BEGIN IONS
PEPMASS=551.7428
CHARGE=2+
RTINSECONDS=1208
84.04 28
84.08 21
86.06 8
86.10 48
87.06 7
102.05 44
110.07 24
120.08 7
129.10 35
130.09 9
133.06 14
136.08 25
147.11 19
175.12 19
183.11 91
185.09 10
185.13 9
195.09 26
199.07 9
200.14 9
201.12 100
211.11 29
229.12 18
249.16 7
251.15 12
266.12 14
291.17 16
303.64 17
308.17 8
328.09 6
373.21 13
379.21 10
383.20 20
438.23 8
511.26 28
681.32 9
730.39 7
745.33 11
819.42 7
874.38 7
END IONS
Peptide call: EVESM[Oxidation]GAHLN
Confidence in the match: 99%
Modified residues: oxidation on M5; Chemical formula: C44H71N13O18S; Backbone bonds with an ion: 5 of 9; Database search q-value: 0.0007; Species: Homo sapiens; Measured neutral mass: 1101.471 Da
Matched peaks: y1 at 133.06 | y3 at 383.20 | y5 at 511.26 | y7 at 745.33 | y8 at 874.38 | b2 at 229.12 | b2-H2O at 211.11 | a1 at 102.05 | a2 at 201.12 | internal HL at 251.15 | internal GAH at 266.12 | internal GAHL at 379.21 | imm E-H2O at 84.04 | imm L/I at 86.10 | imm N at 87.06 | imm H at 110.07

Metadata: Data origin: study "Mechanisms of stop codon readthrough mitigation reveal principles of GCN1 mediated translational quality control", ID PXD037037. Species listed for the study: Caenorhabditis elegans and Homo sapiens. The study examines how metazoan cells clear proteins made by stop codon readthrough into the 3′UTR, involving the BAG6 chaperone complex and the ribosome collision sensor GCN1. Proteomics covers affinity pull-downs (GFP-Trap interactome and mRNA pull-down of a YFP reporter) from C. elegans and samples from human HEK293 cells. Proteolytic enzyme: trypsin. Instrument and fragmentation method: Q Exactive HF, HCD.